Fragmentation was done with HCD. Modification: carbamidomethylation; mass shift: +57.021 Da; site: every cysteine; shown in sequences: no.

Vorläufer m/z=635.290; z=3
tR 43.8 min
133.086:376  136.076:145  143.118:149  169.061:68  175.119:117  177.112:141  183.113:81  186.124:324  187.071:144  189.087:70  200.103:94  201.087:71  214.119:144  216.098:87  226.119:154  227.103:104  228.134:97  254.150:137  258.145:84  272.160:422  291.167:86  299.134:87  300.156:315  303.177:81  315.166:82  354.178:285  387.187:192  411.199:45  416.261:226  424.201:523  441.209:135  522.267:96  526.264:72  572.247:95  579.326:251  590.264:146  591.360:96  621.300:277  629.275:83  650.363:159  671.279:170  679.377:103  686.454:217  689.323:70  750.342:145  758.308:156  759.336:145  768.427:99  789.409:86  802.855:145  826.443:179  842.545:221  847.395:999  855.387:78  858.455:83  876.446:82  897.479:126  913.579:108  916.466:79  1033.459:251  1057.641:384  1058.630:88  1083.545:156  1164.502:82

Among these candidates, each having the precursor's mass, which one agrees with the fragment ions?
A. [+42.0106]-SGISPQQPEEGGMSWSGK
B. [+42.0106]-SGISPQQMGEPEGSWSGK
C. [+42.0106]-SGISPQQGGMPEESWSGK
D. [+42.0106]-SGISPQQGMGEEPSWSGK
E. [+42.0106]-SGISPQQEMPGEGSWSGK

B
b and y ions with a match: 7 for A, 12 for B, 7 for C, 7 for D and 9 for E.

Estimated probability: 99%
Assignments: 291.167 [y3 +SGK]; 621.300 [y6 +GSW]; 750.342 [y7 +E]; 847.395 [y8 +P]; 424.201 [y8 2+]; 1033.459 [y10 +GE]; 1164.502 [y11 +M]; 759.336 [y14 2+ +PQQ]; 802.855 [y15 2+ +S]; 187.071 [b2 +[+42.0106]-SG]; 300.156 [b3 +I]; 387.187 [b4 +S]; 186.124 [y2-H2O]; 169.061 [b2-H2O]; 272.160 [a3]; 258.145 [int(GIS)]; 354.178 [int(PQQ)]; 441.209 [int(SPQQ)]; 671.279 [int(PQQMGE)]